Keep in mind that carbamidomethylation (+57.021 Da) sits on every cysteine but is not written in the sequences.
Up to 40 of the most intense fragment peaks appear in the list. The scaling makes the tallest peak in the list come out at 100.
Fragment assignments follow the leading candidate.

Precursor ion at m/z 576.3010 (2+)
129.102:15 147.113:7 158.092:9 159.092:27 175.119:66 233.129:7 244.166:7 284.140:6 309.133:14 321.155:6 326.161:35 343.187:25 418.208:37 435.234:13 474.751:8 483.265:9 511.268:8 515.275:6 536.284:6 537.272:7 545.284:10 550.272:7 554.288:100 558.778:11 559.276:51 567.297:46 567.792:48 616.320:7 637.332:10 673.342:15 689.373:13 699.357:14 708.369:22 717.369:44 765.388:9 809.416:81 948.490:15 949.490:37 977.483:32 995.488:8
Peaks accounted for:
y1-NH3: 158.09
W immonium: 159.09
y1: 175.12
y2-NH3: 321.16
b2-NH3: 326.16
b2: 343.19
y3-NH3: 418.21
y3: 435.23
y8-NH3^2+: 474.75
y8^2+: 483.27
b4: 515.28
y4: 536.28
precursor-H2O^2+: 567.30
precursor-NH3^2+: 567.79
b5: 616.32
y5: 637.33
a6: 689.37
b6-H2O: 699.36
y6: 708.37
b6: 717.37
y7: 809.42
y8-NH3: 948.49
a8: 949.49
b8: 977.48
What it could be:
1. WRTATTPYR [secure]
Precursor error: -0.8 ppm; Share of listed intensity explained: 69%; Precursor neutral mass: 1150.587 Da; Order not fixed by the main ion series: P7-Y8

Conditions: Sample conditions: run type: standard. MS/MS fragmentation: HCD. The peptides are synthetic standards.